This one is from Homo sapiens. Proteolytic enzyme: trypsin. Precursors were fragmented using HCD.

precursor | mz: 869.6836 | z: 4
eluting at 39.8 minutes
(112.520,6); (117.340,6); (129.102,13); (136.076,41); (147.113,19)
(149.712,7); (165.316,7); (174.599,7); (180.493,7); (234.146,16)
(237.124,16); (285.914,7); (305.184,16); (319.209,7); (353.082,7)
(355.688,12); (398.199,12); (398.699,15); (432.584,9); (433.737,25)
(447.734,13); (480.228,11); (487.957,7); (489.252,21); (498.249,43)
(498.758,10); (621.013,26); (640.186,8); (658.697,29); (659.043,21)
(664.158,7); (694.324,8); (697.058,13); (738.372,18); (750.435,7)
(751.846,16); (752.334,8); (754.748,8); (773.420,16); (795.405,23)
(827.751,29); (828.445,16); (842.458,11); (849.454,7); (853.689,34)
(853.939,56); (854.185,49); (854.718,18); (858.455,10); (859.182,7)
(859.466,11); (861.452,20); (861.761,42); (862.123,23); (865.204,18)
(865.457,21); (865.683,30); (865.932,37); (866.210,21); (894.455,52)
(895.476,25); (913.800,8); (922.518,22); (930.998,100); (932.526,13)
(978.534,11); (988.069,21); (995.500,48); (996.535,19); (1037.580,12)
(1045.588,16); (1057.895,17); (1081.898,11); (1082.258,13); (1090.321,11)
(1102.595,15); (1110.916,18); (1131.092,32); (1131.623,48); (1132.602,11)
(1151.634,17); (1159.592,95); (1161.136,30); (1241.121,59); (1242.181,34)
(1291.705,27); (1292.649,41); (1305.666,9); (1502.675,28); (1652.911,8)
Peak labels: 147.113 y1; 234.146 y2; 305.184 y3; 930.998 y17^2; 621.013 y17^3; 658.697 y18^3; 1102.595 y20^2; 1131.092 y21^2; 1159.592 y22^2; 1241.121 y23^2; 827.751 y23^3; 861.452 y24^3; 738.372 b6; 398.199 b7^2; 894.455 b8; 447.734 b8^2; 995.500 b9; 498.249 b9^2; 694.324 b13^2; 1502.675 b14; 751.846 b14^2; 129.102 y1-H2O; 773.420 y14-H2O^2; 978.534 y18-H2O^2; 489.252 b9-H2O^2; 853.689 parent-CH4SO^4; 865.204 parent-H2O^4; 136.076 imm. Y; 853.939 parent-CH4SO^4 13C; 854.185 parent-CH4SO^4 13C2; 865.457 parent-H2O^4 13C
Suggested sequence: TGRYM[Oxidation]IGVTYGGDDIPLSPYRIRATQTGDASK, 90%
Mass error: -4.3 ppm; Bonds covered: 13 of 31; Protein's organism: Homo sapiens; Residues whose order the peaks leave open: T1-I6, P16-D29